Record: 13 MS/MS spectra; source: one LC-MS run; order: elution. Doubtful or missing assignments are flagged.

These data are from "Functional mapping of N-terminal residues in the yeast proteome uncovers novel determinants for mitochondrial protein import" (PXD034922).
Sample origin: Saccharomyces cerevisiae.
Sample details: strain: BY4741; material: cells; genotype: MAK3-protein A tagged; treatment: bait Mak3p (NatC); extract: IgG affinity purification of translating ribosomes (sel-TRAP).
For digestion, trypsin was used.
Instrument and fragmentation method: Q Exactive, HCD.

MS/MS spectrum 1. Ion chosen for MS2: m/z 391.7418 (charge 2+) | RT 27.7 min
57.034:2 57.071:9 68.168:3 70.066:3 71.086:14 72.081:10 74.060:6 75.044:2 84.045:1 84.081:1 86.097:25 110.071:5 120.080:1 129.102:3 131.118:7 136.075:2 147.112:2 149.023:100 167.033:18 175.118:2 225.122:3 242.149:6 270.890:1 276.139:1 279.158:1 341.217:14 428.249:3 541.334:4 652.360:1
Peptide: LQLSPPK
Conf.: almost certain, 98%
PTMs: none | Formula: C36H63N9O10 | Cleavages seen: 4 of 6 | Protein match: N-alpha-acetyltransferase 35, NatC auxiliary subunit (MAK10, Q02197) | Specificity: one end was not made by the enzyme
Peak identities:
57.034 2 unassigned
57.071 9 unassigned
68.168 3 unassigned
70.066 3 P immonium
71.086 14 unassigned
72.081 10 unassigned
74.060 6 unassigned
75.044 2 unassigned
84.045 1 Q-NH3 immonium
84.081 1 K-NH3 immonium
86.097 25 L/I immonium
110.071 5 unassigned
120.080 1 unassigned
129.102 3 y1-H2O
131.118 7 unassigned
136.075 2 unassigned
147.112 2 y1
149.023 100 unassigned
167.033 18 unassigned
175.118 2 unassigned
225.122 3 b2-NH3
242.149 6 b2
270.890 1 unassigned
276.139 1 unassigned
279.158 1 unassigned
341.217 14 y3
428.249 3 y4
541.334 4 y5
652.360 1 y6-NH3

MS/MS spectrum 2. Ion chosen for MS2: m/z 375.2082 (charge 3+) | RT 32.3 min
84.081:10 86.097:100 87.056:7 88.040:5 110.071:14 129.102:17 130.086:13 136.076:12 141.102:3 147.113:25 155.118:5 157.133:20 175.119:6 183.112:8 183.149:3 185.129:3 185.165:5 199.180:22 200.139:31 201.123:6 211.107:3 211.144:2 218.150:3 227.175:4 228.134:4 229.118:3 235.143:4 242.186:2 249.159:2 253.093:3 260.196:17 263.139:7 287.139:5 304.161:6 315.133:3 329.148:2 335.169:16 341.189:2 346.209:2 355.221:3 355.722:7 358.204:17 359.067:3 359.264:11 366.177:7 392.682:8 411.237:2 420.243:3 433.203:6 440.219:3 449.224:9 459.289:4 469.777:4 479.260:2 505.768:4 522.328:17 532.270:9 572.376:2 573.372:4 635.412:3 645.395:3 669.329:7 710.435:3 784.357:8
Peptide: LLLDHVEER
Conf.: almost certain, 99%
PTMs: none | Formula: C49H82N14O16 | Cleavages seen: 8 of 8 | Protein match: N-alpha-acetyltransferase 38, NatC auxiliary subunit (MAK31, P23059) | Specificity: one end was not made by the enzyme
Peak identities:
84.081 10 unassigned
86.097 100 L/I immonium
87.056 7 unassigned
88.040 5 D immonium
110.071 14 H immonium
129.102 17 unassigned
130.086 13 unassigned
136.076 12 unassigned
141.102 3 unassigned
147.113 25 unassigned
155.118 5 unassigned
157.133 20 unassigned
175.119 6 y1
183.112 8 unassigned
183.149 3 unassigned
185.129 3 unassigned
185.165 5 unassigned
199.180 22 a2
200.139 31 unassigned
201.123 6 int LD-CO
211.107 3 unassigned
211.144 2 unassigned
218.150 3 unassigned
227.175 4 b2
228.134 4 unassigned
229.118 3 int LD
235.143 4 unassigned
242.186 2 unassigned
249.159 2 unassigned
253.093 3 int DH
260.196 17 unassigned
263.139 7 unassigned
287.139 5 unassigned
304.161 6 y2
315.133 3 unassigned
329.148 2 unassigned
335.169 16 y5²⁺
341.189 2 unassigned
346.209 2 b6²⁺
355.221 3 unassigned
355.722 7 unassigned
358.204 17 unassigned
359.067 3 unassigned
359.264 11 unassigned
366.177 7 int LDH
392.682 8 y6²⁺
411.237 2 unassigned
420.243 3 unassigned
433.203 6 y3
440.219 3 y7-H2O²⁺
449.224 9 y7²⁺
459.289 4 unassigned
469.777 4 unassigned
479.260 2 int LLDH
505.768 4 y8²⁺
522.328 17 unassigned
532.270 9 y4
572.376 2 unassigned
573.372 4 unassigned
635.412 3 unassigned
645.395 3 unassigned
669.329 7 y5
710.435 3 unassigned
784.357 8 y6

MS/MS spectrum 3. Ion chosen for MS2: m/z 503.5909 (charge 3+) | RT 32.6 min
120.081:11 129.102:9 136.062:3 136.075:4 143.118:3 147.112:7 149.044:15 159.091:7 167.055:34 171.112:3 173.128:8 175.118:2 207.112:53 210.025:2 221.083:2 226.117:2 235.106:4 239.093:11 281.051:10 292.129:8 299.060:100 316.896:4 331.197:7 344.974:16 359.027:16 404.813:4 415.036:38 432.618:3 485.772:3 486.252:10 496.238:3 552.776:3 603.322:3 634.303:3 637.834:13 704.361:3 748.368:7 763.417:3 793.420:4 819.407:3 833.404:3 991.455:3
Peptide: SFGLIDNKN[Deamidated]STPSK
Conf.: highly likely, 85%
PTMs: deamidation on N9 | Formula: C65H105N17O24 | Cleavages seen: 7 of 13 | Protein match: N-alpha-acetyltransferase 35, NatC auxiliary subunit (MAK10, Q02197)
Peak identities:
120.081 11 F immonium
129.102 9 y1-H2O
136.062 3 unassigned
136.075 4 unassigned
143.118 3 unassigned
147.112 7 y1
149.044 15 unassigned
159.091 7 unassigned
167.055 34 unassigned
171.112 3 unassigned
173.128 8 unassigned
175.118 2 unassigned
207.112 53 a2
210.025 2 unassigned
221.083 2 unassigned
226.117 2 unassigned
235.106 4 b2
239.093 11 unassigned
281.051 10 unassigned
292.129 8 b3
299.060 100 unassigned
316.896 4 unassigned
331.197 7 y3
344.974 16 unassigned
359.027 16 unassigned
404.813 4 unassigned
415.036 38 unassigned
432.618 3 unassigned
485.772 3 unassigned
486.252 10 unassigned
496.238 3 y9²⁺
552.776 3 y10²⁺
603.322 3 unassigned
634.303 3 y6
637.834 13 y12²⁺
704.361 3 unassigned
748.368 7 unassigned
763.417 3 unassigned
793.420 4 unassigned
819.407 3 unassigned
833.404 3 unassigned
991.455 3 y9

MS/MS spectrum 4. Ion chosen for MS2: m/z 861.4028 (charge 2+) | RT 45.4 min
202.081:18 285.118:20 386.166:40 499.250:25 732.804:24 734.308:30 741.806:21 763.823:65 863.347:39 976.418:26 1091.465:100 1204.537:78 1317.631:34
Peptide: NSTTIIDLESGDEGNR via the M+1 peak
Conf.: highly likely, 90%
PTMs: none | Formula: C68H113N21O31 | Cleavages seen: 7 of 15 | Protein match: ATP-dependent DNA helicase RRM3 (RRM3, P38766)
Peak identities:
202.081 18 b2
285.118 20 b3-H2O
386.166 40 b4-H2O
499.250 25 b5-H2O
732.804 24 unassigned
734.308 30 y7
741.806 21 unassigned
763.823 65 unassigned
863.347 39 y8
976.418 26 y9
1091.465 100 y10
1204.537 78 y11
1317.631 34 y12

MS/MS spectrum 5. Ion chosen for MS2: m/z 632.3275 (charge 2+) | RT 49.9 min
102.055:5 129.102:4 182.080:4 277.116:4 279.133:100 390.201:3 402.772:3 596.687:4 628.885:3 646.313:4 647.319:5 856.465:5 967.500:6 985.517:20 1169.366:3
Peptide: KLIDADLSEPY
Conf.: highly likely, 85%
PTMs: none | Formula: C57H90N12O20 | Cleavages seen: 3 of 10 | Protein match: N-alpha-acetyltransferase 30 (MAK3, Q03503) | Specificity: one end was not made by the enzyme
Peak identities:
102.055 5 E immonium
129.102 4 unassigned
182.080 4 y1
277.116 4 unassigned
279.133 100 y2
390.201 3 unassigned
402.772 3 unassigned
596.687 4 unassigned
628.885 3 unassigned
646.313 4 unassigned
647.319 5 unassigned
856.465 5 b8
967.500 6 b9-H2O
985.517 20 b9
1169.366 3 unassigned

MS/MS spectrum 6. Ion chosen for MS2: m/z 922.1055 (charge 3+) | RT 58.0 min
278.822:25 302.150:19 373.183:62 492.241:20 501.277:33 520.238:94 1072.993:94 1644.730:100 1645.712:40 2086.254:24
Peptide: AVSDFVPGFAKPSYDSNYTMNEPVK via the M+1 peak
Conf.: about even, 60%
Peak identities:
278.822 25 unassigned
302.150 19 int PGF
373.183 62 unassigned
492.241 20 unassigned
501.277 33 unassigned
520.238 94 b5
1072.993 94 y19²⁺
1644.730 100 y14
1645.712 40 unassigned
2086.254 24 unassigned

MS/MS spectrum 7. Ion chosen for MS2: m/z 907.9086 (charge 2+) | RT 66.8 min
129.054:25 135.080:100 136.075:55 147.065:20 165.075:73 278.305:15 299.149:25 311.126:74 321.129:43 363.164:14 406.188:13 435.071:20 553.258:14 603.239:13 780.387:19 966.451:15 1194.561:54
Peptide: QAYEEPMWLNFN[Deamidated]GSK
Conf.: more likely than not, 80%
Peak identities:
129.054 25 unassigned
135.080 100 unassigned
136.075 55 Y immonium
147.065 20 unassigned
165.075 73 unassigned
278.305 15 unassigned
299.149 25 unassigned
311.126 74 unassigned
321.129 43 unassigned
363.164 14 b3
406.188 13 y4
435.071 20 unassigned
553.258 14 y5
603.239 13 b5-H2O
780.387 19 y7
966.451 15 y8
1194.561 54 y10

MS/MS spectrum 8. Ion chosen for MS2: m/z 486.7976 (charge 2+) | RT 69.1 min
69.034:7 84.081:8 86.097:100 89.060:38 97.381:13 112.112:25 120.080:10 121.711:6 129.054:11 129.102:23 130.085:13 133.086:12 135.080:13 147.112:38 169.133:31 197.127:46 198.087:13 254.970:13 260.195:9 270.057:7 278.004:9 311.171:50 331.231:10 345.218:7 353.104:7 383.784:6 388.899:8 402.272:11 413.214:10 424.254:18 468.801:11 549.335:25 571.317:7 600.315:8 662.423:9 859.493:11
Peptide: [Delta:H(2)C(2)]-LGNLFAALK
Conf.: highly likely, 90%
PTMs: an acetaldehyde adduct on the N-terminus | Cleavages seen: 7 of 8 | Protein match: Clustered mitochondria protein 1 (CLU1, Q03690)
Peak identities:
69.034 7 unassigned
84.081 8 K-NH3 immonium
86.097 100 L/I immonium
89.060 38 unassigned
97.381 13 unassigned
112.112 25 a1
120.080 10 F immonium
121.711 6 unassigned
129.054 11 unassigned
129.102 23 y1-H2O
130.085 13 y1-NH3
133.086 12 unassigned
135.080 13 unassigned
147.112 38 y1
169.133 31 a2
197.127 46 b2
198.087 13 unassigned
254.970 13 unassigned
260.195 9 y2
270.057 7 unassigned
278.004 9 unassigned
311.171 50 b3
331.231 10 y3
345.218 7 unassigned
353.104 7 unassigned
383.784 6 unassigned
388.899 8 unassigned
402.272 11 y4
413.214 10 unassigned
424.254 18 b4
468.801 11 unassigned
549.335 25 y5
571.317 7 b5
600.315 8 unassigned
662.423 9 y6
859.493 11 unassigned

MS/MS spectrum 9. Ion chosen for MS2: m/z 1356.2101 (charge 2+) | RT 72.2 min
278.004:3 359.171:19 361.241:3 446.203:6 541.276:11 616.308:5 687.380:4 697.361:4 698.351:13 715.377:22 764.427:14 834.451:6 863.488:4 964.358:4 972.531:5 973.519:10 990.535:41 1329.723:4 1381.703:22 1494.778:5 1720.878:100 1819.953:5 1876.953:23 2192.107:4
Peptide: FKPFNSIGVPELPEYEVFQQTLK via the M+1 peak
Conf.: highly likely, 90%
PTMs: none | Formula: C129H192N28O36 | Cleavages seen: 8 of 22 | Protein match: N-alpha-acetyltransferase 35, NatC auxiliary subunit (MAK10, Q02197)
Peak identities:
278.004 3 unassigned
359.171 19 int PFN
361.241 3 y3
446.203 6 int PFNS
541.276 11 unassigned
616.308 5 int PFNSIG
687.380 4 unassigned
697.361 4 unassigned
698.351 13 unassigned
715.377 22 unassigned
764.427 14 y6
834.451 6 b7
863.488 4 y7
964.358 4 unassigned
972.531 5 b9-H2O
973.519 10 b9-NH3
990.535 41 b9
1329.723 4 b12
1381.703 22 y11
1494.778 5 y12
1720.878 100 y14
1819.953 5 y15
1876.953 23 y16
2192.107 4 unassigned

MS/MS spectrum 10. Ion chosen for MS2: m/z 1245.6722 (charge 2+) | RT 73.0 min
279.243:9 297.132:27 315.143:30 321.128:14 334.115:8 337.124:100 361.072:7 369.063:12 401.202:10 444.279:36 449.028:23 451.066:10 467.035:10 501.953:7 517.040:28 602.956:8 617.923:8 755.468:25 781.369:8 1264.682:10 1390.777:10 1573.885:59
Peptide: ATIDIDTSVPVISSYATPTIPLSK via the M+1 peak
Conf.: about even, 60%
Peak identities:
279.243 9 unassigned
297.132 27 unassigned
315.143 30 unassigned
321.128 14 unassigned
334.115 8 unassigned
337.124 100 unassigned
361.072 7 unassigned
369.063 12 unassigned
401.202 10 b4
444.279 36 y4
449.028 23 unassigned
451.066 10 unassigned
467.035 10 unassigned
501.953 7 unassigned
517.040 28 unassigned
602.956 8 unassigned
617.923 8 unassigned
755.468 25 y7
781.369 8 unassigned
1264.682 10 y12
1390.777 10 unassigned
1573.885 59 y15

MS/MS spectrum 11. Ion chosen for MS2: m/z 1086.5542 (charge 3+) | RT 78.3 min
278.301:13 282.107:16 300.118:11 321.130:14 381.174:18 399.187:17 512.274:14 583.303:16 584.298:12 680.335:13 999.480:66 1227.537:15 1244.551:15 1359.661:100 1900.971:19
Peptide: DPSVLAESSTIQKPMLSLPSSFLNTSMTFK via the M+1 peak
Conf.: about even, 60%
Peak identities:
278.301 13 unassigned
282.107 16 b3-H2O
300.118 11 b3
321.130 14 unassigned
381.174 18 b4-H2O
399.187 17 b4
512.274 14 b5
583.303 16 b6
584.298 12 unassigned
680.335 13 y12²⁺
999.480 66 unassigned
1227.537 15 unassigned
1244.551 15 unassigned
1359.661 100 y12
1900.971 19 y17

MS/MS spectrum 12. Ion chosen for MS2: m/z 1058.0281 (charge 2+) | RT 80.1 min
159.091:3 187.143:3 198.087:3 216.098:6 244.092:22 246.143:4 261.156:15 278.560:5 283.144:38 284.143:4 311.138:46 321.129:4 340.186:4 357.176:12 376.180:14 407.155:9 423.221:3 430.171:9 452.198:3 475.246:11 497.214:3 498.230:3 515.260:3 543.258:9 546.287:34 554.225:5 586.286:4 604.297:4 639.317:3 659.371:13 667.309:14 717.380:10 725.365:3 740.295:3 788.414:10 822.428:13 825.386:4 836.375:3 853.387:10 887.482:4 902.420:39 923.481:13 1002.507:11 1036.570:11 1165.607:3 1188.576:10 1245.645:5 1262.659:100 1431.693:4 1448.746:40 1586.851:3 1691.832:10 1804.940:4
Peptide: YFLN[Deamidated]QWPELTYIAVDNK
Conf.: highly likely, 90%
Alternatives: YFLNQ[Deamidated]WPELTYIAVDNK [less likely, 10%]
Too few site-determining ions to place the modification firmly.
PTMs: deamidation on N4 | Formula: C101H143N21O29 | Cleavages seen: 13 of 16 | Protein match: N-alpha-acetyltransferase 30 (MAK3, Q03503)
Peak identities for the first candidate:
159.091 3 W immonium
187.143 3 unassigned
198.087 3 unassigned
216.098 6 int N[Deamidated]Q-CO
244.092 22 int N[Deamidated]Q
246.143 4 unassigned
261.156 15 y2
278.560 5 unassigned
283.144 38 a2
284.143 4 unassigned
311.138 46 b2
321.129 4 unassigned
340.186 4 int PEL
357.176 12 int LN[Deamidated]Q
376.180 14 y3
407.155 9 unassigned
423.221 3 unassigned
430.171 9 int N[Deamidated]QW
452.198 3 unassigned
475.246 11 y4
497.214 3 unassigned
498.230 3 unassigned
515.260 3 unassigned
543.258 9 int LN[Deamidated]QW
546.287 34 y5
554.225 5 unassigned
586.286 4 unassigned
604.297 4 int PELTY
639.317 3 a5
659.371 13 y6
667.309 14 b5
717.380 10 int PELTYI
725.365 3 unassigned
740.295 3 unassigned
788.414 10 unassigned
822.428 13 y7
825.386 4 a6
836.375 3 unassigned
853.387 10 b6
887.482 4 unassigned
902.420 39 unassigned
923.481 13 y8
1002.507 11 unassigned
1036.570 11 y9
1165.607 3 y10
1188.576 10 unassigned
1245.645 5 y11-NH3
1262.659 100 y11
1431.693 4 unassigned
1448.746 40 y12
1586.851 3 unassigned
1691.832 10 y14
1804.940 4 unassigned

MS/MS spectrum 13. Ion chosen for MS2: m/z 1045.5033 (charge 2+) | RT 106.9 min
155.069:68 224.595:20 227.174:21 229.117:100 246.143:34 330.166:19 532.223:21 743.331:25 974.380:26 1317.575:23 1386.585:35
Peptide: DLTDSPSEETLESVVELLN
Conf.: highly likely, 90%
PTMs: none | Formula: C88H144N20O38 | Cleavages seen: 6 of 18 | Protein match: Eukaryotic initiation factor 4F subunit p150 (TIF4631, P39935) | Specificity: one end was not made by the enzyme
Peak identities:
155.069 68 unassigned
224.595 20 unassigned
227.174 21 int LL
229.117 100 b2
246.143 34 y2
330.166 19 b3
532.223 21 b5
743.331 25 unassigned
974.380 26 b9
1317.575 23 b12
1386.585 35 b13-H2O